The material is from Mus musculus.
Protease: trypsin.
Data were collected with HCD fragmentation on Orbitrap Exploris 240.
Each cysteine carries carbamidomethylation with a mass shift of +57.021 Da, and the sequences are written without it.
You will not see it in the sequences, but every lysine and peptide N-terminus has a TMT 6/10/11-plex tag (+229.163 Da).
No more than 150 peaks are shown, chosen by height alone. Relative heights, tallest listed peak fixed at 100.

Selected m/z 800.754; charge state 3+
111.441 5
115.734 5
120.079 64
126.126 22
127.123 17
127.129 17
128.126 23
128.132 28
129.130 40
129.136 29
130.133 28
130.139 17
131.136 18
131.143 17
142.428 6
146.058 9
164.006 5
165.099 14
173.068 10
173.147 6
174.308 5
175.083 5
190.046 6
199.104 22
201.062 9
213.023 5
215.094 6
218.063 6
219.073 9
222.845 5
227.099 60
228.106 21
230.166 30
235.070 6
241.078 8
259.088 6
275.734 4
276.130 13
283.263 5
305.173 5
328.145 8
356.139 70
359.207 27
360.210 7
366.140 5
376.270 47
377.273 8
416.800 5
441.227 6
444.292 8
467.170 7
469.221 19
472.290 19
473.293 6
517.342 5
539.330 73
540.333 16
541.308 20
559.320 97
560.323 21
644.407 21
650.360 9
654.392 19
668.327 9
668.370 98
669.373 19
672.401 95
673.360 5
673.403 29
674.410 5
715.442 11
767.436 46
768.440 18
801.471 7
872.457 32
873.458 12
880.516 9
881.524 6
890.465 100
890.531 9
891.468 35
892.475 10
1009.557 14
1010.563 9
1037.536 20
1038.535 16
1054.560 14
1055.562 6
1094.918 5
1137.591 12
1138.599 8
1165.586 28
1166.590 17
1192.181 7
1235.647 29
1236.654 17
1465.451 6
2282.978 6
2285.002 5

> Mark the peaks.
imm F 120.079
reporter 126.126
reporter 127.123
reporter 127.129
reporter 128.126
reporter 128.132
reporter 129.130
reporter 129.136
reporter 130.133
reporter 130.139
reporter 131.136
reporter 131.143
int(PE-CO) 199.104
int(PE) 227.099
intact tag 230.166
int(EE-H2O) 241.078
int(EE) 259.088
int(FQ) 276.130
int(PEE) 356.139
b(1) 359.207
b(1) isotope 360.210
int(W[Dioxidation]F) 366.140
y(1) 376.270
y(1) isotope 377.273
a(2) 444.292
int(PEEL) 469.221
b(2) 472.290
b(2) isotope 473.293
y(2) 539.330
y(2) isotope 540.333
b(3)-H2O 541.308
b(3) 559.320
b(3) isotope 560.323
a(4) 644.407
y(3)-H2O 650.360
b(4)-H2O 654.392
y(3) 668.370
y(3) isotope 669.373
b(4) 672.401
b(4) isotope 673.403
b(4) 2nd isotope 674.410
y(4) 767.436
y(4) isotope 768.440
b(5)-H2O 872.457
b(5)-H2O isotope 873.458
y(5) 880.516
y(5) isotope 881.524
b(5) 890.465
b(5) isotope 891.468
b(5) 2nd isotope 892.475
y(6) 1009.557
y(6) isotope 1010.563
b(6) 1037.536
b(6) isotope 1038.535
a(7) 1137.591
a(7) isotope 1138.599
b(7) 1165.586
b(7) isotope 1166.590
y(8) 1235.647
y(8) isotope 1236.654

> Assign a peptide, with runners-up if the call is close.
EISLW[Dioxidation]FQPEELVEYK
Posterior probability: 90%
Other candidates: none

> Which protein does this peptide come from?
Nucleoside diphosphate kinase A (Nme1, P15532), residues 129 to 143.

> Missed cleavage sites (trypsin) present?
It has none.

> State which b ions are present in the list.
b1, b2, b3, b4, b5, b6 and b7.

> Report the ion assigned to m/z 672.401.
The ion b(4) accounts for m/z 672.401: the first 4 residues (EISL), charge 1+.